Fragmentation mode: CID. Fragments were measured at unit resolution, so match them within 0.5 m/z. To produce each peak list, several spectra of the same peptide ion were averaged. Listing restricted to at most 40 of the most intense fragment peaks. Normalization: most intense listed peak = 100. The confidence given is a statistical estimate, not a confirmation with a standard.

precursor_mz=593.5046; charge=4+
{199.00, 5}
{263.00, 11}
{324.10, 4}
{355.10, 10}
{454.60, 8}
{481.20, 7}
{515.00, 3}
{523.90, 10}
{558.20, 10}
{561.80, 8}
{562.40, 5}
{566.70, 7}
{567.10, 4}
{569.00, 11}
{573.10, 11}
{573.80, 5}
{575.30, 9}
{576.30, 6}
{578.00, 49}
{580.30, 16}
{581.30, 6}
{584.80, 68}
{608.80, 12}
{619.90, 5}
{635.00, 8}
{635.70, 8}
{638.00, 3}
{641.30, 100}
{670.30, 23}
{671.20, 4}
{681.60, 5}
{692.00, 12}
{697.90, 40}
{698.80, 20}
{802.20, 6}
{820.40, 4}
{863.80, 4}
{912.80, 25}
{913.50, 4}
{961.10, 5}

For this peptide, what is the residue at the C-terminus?
It is arginine (R).

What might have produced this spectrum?
M[Oxidation]DTSPPSYDSHFTLETSM[Oxidation]HR (prob. 99%)

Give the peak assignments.
324.10 y5^2; 638.00 y10^2; 681.60 y11^2; 454.60 y11^3; 820.40 y13^2; 863.80 y14^2; 912.80 y15^2; 961.10 y16^2; 641.30 y16^3; 670.30 y17^3; 263.00 b2; 913.50 b16^2; 697.90 y18-H2O^3; 608.80 y15^3 or b11-H2O^2

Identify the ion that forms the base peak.
For m/z 641.30, the assignment is y16^3: the last 16 residues (PPSYDSHFTLETSMHR), charge 3+.